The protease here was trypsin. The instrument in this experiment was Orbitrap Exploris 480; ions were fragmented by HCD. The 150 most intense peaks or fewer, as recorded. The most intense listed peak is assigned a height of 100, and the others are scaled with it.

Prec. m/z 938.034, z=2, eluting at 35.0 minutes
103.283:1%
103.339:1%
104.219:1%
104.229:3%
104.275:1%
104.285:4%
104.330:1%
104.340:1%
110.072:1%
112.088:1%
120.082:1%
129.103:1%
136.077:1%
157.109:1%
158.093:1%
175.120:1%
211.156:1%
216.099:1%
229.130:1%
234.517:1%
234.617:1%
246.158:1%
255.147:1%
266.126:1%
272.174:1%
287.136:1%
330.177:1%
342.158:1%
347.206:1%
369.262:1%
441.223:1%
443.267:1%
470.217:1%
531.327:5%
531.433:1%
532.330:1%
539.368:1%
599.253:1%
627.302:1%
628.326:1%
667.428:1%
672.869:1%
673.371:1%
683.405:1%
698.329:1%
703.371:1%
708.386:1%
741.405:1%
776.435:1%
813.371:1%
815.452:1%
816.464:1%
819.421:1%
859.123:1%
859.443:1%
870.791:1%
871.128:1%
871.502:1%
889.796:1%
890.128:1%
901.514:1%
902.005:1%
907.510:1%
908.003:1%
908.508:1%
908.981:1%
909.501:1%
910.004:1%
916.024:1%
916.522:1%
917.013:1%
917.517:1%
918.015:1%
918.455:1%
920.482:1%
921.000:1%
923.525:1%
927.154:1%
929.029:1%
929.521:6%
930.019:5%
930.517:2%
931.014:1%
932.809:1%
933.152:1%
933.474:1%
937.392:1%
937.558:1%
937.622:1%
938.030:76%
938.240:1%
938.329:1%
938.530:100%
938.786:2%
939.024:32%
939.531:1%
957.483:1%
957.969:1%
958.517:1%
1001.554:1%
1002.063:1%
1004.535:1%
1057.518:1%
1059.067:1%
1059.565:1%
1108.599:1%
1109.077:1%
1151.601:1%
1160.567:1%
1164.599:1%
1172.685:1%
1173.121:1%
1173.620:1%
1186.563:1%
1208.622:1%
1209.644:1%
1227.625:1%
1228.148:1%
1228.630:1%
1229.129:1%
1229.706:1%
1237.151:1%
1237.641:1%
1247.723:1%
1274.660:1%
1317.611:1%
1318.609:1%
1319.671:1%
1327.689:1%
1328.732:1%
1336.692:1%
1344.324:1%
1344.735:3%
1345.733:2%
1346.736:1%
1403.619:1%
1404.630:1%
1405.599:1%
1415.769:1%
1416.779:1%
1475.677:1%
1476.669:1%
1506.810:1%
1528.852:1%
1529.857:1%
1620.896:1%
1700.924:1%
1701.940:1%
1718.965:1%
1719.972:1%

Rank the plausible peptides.
RVLGIQGFSTLGDALTAR
Confidence in the match: firm

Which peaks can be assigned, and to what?
y1 at 175.120 | y2 at 246.158 | y3 at 347.206 | y5 at 531.327 | y7 at 703.371 | y10 at 1004.535 | y11 at 1151.601 | y12 at 1208.622 | y13 at 1336.692 | y15 at 1506.810 | y17 at 1718.965 | b3 at 369.262 | b5 at 539.368 | b6 at 667.428 | b11 at 1172.685 | b12 at 1229.706 | b13 at 1344.735 | b13++ at 672.869 | b14 at 1415.769 | b14++ at 708.386 | b15 at 1528.852 | b16++ at 815.452 | b17 at 1700.924 | y1-H2O at 157.109 | y1-NH3 at 158.093 | y2-NH3 at 229.130 | y3-NH3 at 330.177 | y4-NH3 at 443.267 | y13-NH3 at 1319.671 | y17-NH3 at 1701.940 | b13-NH3 at 1327.689 | precursor-H2O++ at 929.029 | precursor-NH3++ at 929.521 | precursor++ at 938.030 | Imm-R-NH3 at 112.088 | Imm-F at 120.082 | y5 isotope at 532.330 | b13++ isotope at 673.371 | precursor-NH3++ isotope at 930.019 | precursor-NH3++ 2nd isotope at 930.517 | precursor-NH3++ 3rd isotope at 931.014 | precursor++ isotope at 938.530 | precursor++ 2nd isotope at 939.024 | precursor++ 3rd isotope at 939.531 | b13 isotope at 1345.733 | b13 2nd isotope at 1346.736 | b14 isotope at 1416.779 | b15 isotope at 1529.857 | y17 isotope at 1719.972
Further peaks fit a co-eluting peptide: TNALASMENMALWHER (2+), giving b2 at 216.099 | b3 at 287.136 | y3 at 441.223 | y4 at 627.302 | y11 at 1403.619